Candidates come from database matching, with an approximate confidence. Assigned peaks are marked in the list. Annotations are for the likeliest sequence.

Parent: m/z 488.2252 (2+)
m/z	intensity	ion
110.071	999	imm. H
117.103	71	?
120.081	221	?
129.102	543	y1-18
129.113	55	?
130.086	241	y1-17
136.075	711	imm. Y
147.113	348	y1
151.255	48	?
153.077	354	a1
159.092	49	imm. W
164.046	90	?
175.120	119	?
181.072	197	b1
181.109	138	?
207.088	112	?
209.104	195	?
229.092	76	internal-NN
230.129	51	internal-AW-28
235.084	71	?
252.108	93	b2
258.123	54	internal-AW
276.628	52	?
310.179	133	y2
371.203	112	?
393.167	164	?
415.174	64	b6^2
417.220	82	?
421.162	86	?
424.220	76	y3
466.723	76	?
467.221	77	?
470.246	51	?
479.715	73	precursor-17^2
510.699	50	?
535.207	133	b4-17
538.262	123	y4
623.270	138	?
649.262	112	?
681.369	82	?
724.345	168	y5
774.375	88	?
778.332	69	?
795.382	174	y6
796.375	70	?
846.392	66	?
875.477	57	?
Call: [Carbamyl]-HAWNNYK (very likely, 90%)
Modifications: carbamylation on the N-terminus
Monoisotopic mass: 974.4359 Da
Error: -0.0 ppm
Explained intensity: 65%
Bond coverage: 6 of 6
Protein match: Mannosyl-oligosaccharide 1,2-alpha-mannosidase IA (MAN1A1, P33908)
Species: Homo sapiens
Observed mass: 974.436 Da
Residues the ladder does not order: none

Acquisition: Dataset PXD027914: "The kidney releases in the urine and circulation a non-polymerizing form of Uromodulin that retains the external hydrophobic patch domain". Sample source (organism): Homo sapiens. Conditions of this sample: material: urine; method: Orbitrap Exploris 480, FAIMS 3 compensation voltages, 180 min gradient. Digested with trypsin. Peptides were fragmented with HCD.